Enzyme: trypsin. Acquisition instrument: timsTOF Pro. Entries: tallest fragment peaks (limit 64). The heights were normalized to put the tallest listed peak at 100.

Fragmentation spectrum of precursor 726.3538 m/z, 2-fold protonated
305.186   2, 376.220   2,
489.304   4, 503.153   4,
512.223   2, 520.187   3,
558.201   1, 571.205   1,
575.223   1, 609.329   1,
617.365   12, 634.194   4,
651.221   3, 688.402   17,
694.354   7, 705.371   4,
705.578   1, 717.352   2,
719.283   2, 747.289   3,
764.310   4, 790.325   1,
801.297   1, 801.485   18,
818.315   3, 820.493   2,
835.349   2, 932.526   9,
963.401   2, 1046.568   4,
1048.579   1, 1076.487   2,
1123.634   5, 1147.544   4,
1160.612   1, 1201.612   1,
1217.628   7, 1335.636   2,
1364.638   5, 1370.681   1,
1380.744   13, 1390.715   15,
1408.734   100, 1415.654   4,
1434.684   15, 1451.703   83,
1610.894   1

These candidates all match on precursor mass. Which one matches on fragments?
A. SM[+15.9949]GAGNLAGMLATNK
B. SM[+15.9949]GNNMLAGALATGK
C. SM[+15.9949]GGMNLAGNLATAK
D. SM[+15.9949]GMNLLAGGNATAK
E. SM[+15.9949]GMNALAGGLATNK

Selected: B, SM[+15.9949]GNNMLAGALATGK.

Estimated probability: 99%
Peaks accounted for: 1451.703: p, 801.485: y9, 688.402: y8, 617.365: y7, 932.526: y10, 1217.628: y13, 694.354: p-CH4SO++, 489.304: y5, 634.194: b6-NH3, 764.310: b7, 1147.544: b12, 503.153: b5-NH3, 1046.568: y11, 747.289: b7-NH3, 818.315: b8-NH3, 651.221: b6, 520.187: b5, 835.349: b8, 717.352: p-H2O++, 376.220: y4, 305.186: y3, 963.401: b10, 1076.487: b11, 609.329: y13++, 1160.612: y12